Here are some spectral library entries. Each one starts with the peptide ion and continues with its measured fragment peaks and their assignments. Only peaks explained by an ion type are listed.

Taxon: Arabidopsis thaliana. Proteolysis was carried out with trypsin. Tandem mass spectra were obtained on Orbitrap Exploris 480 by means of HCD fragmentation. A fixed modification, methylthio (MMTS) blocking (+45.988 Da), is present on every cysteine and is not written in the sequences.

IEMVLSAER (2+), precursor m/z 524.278
	158.093, 3 = y1-NH3
	175.119, 17 = y1
	185.165, 1 = int(VL-CO)
	203.122, 12 = int(MV-CO)
	213.160, 2 = int(VL)
	215.140, 53 = a2
	231.117, 7 = int(MV)
	233.096, 2 = int(EM-CO)
	243.135, 67 = b2
	261.091, 3 = int(EM)
	287.135, 3 = y2-NH3
	304.162, 1 = y2
	342.149, 2 = int(EMV-H2O)
	344.202, 1 = int(MVL)
	358.173, 2 = y3-NH3
	360.160, 3 = int(EMV)
	374.175, 13 = b3
	375.202, 5 = y3
	445.205, 3 = y4-NH3
	445.249, 2 = a4
	462.232, 28 = y4
	473.243, 2 = b4
	558.288, 2 = y5-NH3
	575.316, 58 = y5
	674.385, 41 = y6
	787.413, 2 = y7-H2O
	805.425, 100 = y7
	916.458, 5 = y8-H2O
	934.468, 36 = y8
Confidence: 99%